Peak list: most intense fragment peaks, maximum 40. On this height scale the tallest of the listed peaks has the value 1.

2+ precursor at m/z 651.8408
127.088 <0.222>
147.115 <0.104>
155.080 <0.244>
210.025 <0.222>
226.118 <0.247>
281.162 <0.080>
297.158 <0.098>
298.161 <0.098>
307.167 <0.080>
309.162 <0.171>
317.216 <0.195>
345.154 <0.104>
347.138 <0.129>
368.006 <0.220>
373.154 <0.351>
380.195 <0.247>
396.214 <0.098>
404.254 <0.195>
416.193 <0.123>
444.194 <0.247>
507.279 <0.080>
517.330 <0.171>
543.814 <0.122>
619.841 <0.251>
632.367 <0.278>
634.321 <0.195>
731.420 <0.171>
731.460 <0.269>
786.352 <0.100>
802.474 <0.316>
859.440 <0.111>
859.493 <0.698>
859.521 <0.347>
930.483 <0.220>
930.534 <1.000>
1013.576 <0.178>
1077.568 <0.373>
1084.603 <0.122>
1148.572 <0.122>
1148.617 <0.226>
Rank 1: GPAM[+15.9949]AGAVDLSGIK, firm, 99%
Mods: oxidation on M4
Theoretical neutral mass: 1301.6649 Da
Mass error: +1.6 ppm
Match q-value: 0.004
Precursor neutral mass: 1301.667 Da
Peptide ends: one end was not made by the enzyme
Order taken from the database: G1-P2, G12-I13
Annotated peaks:
930.534	y10
859.493	y9
1077.568	y11
373.154	b4
802.474	y8
632.367	y6
619.841	precursor-CH4SO²⁺
226.118	b3
380.195	b5-CH4SO
444.194	b5
155.080	b2
1148.617	y12
127.088	a2
317.216	y3
404.254	y4
517.330	y5
731.420	y7
347.138	int AM[+15.9949]AG
1084.603	y12-CH4SO
147.115	y1
786.352	b9

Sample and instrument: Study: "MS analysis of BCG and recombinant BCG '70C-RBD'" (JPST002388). The study checks expression of a recombinant fusion protein (MPB70 C-terminal region with the SARS-CoV-2 spike receptor-binding domain) in Mycobacterium bovis BCG. Culture filtrate and cell lysate of parental BCG and recombinant BCG 70C-RBD were separated by SDS-PAGE, and bands near 40 and 60 kDa were analysed by LC-MS/MS. Sample conditions: organism: Mycobacterium bovis BCG; medium: Sauton medium; extract: SDS-PAGE gel band, in-gel trypsin digest. The enzyme used for digestion was trypsin. The instrument was TripleTOF 5600.